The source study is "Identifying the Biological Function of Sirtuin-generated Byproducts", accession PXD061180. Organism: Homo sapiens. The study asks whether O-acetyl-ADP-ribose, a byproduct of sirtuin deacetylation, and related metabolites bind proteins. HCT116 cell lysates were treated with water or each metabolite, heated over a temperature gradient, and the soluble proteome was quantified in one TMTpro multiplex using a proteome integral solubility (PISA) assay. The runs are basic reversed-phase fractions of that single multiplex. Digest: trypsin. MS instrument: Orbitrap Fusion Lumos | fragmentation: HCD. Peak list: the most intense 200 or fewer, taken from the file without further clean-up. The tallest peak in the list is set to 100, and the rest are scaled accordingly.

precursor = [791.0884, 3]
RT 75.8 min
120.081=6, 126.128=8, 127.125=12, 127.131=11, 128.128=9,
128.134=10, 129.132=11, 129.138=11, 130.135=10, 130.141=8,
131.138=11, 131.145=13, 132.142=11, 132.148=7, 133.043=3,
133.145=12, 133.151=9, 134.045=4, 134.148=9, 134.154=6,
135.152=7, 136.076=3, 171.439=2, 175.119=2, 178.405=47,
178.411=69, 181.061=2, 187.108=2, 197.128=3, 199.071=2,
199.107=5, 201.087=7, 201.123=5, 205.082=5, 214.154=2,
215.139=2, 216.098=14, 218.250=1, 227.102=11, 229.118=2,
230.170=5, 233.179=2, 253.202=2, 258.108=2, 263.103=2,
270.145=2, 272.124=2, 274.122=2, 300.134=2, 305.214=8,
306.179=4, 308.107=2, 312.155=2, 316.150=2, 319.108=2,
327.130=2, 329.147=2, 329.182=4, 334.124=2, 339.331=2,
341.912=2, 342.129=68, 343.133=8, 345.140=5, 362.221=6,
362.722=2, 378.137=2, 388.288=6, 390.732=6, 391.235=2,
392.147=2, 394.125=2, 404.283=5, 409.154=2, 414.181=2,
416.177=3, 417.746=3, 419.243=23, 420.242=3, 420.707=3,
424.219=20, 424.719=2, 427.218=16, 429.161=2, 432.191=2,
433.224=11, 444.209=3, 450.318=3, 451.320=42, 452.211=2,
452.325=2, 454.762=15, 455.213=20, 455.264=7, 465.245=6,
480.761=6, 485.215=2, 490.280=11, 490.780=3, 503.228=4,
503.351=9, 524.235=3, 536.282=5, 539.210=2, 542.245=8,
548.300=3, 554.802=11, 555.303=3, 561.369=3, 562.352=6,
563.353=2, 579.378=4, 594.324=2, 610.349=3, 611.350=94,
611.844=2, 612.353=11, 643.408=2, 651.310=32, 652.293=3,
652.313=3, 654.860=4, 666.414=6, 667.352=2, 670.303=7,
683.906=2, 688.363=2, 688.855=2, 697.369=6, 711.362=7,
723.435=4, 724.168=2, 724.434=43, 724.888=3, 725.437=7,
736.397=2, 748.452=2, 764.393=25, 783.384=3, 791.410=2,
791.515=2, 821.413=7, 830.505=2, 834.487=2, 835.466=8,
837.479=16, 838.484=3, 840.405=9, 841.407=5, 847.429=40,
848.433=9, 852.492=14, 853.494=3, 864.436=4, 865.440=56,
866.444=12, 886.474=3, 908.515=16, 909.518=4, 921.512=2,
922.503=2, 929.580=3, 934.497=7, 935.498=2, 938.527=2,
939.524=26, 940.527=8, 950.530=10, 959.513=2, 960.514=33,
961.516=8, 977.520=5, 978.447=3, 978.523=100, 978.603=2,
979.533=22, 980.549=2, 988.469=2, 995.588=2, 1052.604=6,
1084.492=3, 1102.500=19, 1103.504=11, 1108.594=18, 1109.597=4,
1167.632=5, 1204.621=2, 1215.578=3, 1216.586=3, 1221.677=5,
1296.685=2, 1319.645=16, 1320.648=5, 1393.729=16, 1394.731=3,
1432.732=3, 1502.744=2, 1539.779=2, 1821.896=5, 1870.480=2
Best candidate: [+304.2071]-C[+57.0215]ADLTLPEDISQLC[+57.0215]K[+304.2071]
Assignment confidence: very strong
Other candidates: n/a
Calculated monoisotopic mass: 2370.2420 Da
Intensity explained: 62%
Protein: TBC domain-containing protein kinase-like protein (TBCK, Q8TEA7)
Protein positions: 296-310
Organism: Homo sapiens
Stretches of unproven order: none
Marked peaks: 451.320 y1, 611.350 y2, 306.179 y2(2+), 724.434 y3, 852.492 y4, 939.524 y5, 1052.604 y6, 1167.632 y7, 1296.685 y8, 1393.729 y9, 697.369 y9(2+), 465.245 b1, 536.282 b2, 651.310 b3, 764.393 b4, 865.440 b5, 978.523 b6, 1204.621 b8, 1319.645 b9, 1432.732 b10, 594.324 y2-NH3, 834.487 y4-H2O, 835.466 y4-NH3, 921.512 y5-H2O, 922.503 y5-NH3, 688.363 y9-H2O(2+), 688.855 y9-NH3(2+), 847.429 b5-H2O, 960.514 b6-H2O, 736.397 a4, 950.530 a6, 197.128 int LT-H2O, 199.107 int PE-CO, 201.123 int IS, 215.139 int LT, 216.098 int SQ, 227.102 int PE, 229.118 int DL, 274.122 int LC[+57.0215], 316.150 int DIS, 329.182 int ISQ, 342.129 int PED, 444.209 int DISQ, 455.213 int LPED, 542.245 int PEDIS, 670.303 int PEDISQ, 133.043 imm C(cam), 305.214 whole tag, 126.128 reporter ion, 127.125 reporter ion, 127.131 reporter ion, 128.128 reporter ion, 128.134 reporter ion, 129.132 reporter ion, 129.138 reporter ion, 130.135 reporter ion, 130.141 reporter ion, 131.138 reporter ion, 131.145 reporter ion, 132.142 reporter ion, 132.148 reporter ion, 133.145 reporter ion, 133.151 reporter ion, 134.148 reporter ion, 134.154 reporter ion, 135.152 reporter ion, 343.133 int PED+i, 452.325 y1+i, 612.353 y2+i, 652.313 b3+i, 725.437 y3+i, 848.433 b5-H2O+i, 853.494 y4+i, 866.444 b5+i, 940.527 y5+i, 961.516 b6-H2O+i, 979.533 b6+i, 1320.648 b9+i, 1394.731 y9+i